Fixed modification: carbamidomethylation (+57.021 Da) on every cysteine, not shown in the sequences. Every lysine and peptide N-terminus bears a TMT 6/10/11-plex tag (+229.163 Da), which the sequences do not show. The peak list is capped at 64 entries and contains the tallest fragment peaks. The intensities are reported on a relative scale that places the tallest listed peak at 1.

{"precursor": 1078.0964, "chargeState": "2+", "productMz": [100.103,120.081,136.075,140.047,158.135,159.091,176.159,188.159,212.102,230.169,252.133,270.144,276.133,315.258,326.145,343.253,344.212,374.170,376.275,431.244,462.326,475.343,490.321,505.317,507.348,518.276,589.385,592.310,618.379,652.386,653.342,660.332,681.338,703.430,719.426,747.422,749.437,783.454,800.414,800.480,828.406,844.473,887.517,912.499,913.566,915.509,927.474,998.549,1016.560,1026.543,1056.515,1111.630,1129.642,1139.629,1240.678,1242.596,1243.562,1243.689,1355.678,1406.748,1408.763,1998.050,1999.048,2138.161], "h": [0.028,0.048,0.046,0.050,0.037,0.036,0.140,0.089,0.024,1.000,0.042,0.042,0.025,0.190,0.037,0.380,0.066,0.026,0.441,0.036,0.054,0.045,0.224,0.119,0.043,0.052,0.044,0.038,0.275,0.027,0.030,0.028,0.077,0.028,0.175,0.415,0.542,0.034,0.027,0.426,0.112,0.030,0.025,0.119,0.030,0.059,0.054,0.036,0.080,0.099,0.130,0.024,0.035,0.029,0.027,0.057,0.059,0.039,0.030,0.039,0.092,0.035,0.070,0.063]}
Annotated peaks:
- 120.081: imm F
- 136.075: imm Y
- 230.169: whole tag
- 252.133: internal PAT-H2O
- 270.144: internal PAT
- 276.133: internal FQ
- 315.258: a1
- 343.253: b1
- 374.170: internal PFE
- 376.275: y1
- 462.326: a2
- 490.321: b2
- 505.317: y2
- 618.379: b3
- 652.386: y3
- 660.332: internal PATINY
- 719.426: a4
- 747.422: b4
- 749.437: y4
- 844.473: b5
- 887.517: a6
- 912.499: y5
- 915.509: b6
- 998.549: b7-H2O
- 1016.560: b7
- 1026.543: y6
- 1111.630: b8-H2O
- 1129.642: b8
- 1139.629: y7
- 1240.678: y8
- 1243.689: b9
- 1406.748: b10
- 1408.763: y10
Sequence: LFQEPATINYPFEK
How sure: 99%
Modified residues: only the fixed ones | Mass error: +0.7 ppm | Explained intensity: 70% | Backbone bonds with an ion: 13 of 13 | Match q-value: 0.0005 | Protein match: 4Fe-4S ferredoxin-type domain-containing protein (NEMVEDRAFT_v1g111058, A7SAJ7) | Protein positions: 47-60 | Precursor neutral mass: 2154.178 Da

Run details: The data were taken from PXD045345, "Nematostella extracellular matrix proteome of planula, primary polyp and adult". The sample analysed here came from Nematostella vectensis. Sample details: material: decellularized mesoglea (extracellular matrix). Protein cleavage by trypsin. Spectra from Q Exactive.